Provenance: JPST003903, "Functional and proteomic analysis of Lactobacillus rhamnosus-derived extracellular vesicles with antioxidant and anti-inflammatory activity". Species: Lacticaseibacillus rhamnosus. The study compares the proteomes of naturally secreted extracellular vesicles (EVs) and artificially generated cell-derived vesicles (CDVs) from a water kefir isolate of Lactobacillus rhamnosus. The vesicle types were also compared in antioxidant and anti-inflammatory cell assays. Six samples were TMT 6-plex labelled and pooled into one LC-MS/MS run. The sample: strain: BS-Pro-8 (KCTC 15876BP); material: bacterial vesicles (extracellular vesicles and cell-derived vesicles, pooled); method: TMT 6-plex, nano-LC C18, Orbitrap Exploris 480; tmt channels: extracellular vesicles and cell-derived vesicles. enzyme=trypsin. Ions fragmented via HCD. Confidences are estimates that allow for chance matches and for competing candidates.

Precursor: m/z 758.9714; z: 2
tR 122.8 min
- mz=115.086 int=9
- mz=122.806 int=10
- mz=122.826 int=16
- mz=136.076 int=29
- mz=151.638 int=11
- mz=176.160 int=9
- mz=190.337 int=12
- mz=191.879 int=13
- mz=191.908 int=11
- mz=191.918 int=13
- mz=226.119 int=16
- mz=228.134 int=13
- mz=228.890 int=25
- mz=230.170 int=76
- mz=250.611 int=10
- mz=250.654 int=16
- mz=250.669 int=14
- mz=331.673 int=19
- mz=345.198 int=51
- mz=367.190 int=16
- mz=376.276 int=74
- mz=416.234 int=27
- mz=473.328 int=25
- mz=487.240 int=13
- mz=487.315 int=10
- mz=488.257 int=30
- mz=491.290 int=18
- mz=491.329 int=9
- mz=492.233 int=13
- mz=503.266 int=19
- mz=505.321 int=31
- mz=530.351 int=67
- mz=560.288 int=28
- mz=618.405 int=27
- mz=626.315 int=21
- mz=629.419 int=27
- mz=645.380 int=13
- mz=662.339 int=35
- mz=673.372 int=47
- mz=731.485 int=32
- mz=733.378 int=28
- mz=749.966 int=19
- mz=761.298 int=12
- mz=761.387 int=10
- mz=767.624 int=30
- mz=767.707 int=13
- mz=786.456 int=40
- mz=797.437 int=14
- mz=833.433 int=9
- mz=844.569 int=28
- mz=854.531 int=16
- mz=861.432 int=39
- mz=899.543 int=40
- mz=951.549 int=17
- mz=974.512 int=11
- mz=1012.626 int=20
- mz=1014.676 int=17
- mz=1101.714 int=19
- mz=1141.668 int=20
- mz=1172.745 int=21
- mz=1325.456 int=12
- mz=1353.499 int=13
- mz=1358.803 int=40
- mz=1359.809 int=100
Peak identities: y1+ +K[TMT6plex] at 376.276; y2+ +E at 505.321; y3+ +L at 618.405; y4+ +L at 731.485; y5+ +I at 844.569; y7+ +GI at 1014.676; y8+ +S at 1101.714; y9+ +A at 1172.745; b1+ +[TMT6plex]-D at 345.198; b2+ +A at 416.234; b3+ +S at 503.266; b4+ +G at 560.288; b5+ +I at 673.372; b6+ +I at 786.456; b7+ +L at 899.543; b8+ +L at 1012.626; b9+ +E at 1141.668; a5+ at 645.380; prec-H2O++ at 749.966; whole tag at 230.170
Candidates: {"[TMT6plex]-DASGIILLEK[TMT6plex]": "99%"}
Chemical formula: C63[13C]8H123N13[15N]2O20
Monoisotopic mass: 1515.9278 Da
Explained intensity: 42%
Precursor neutral mass: 1515.928 Da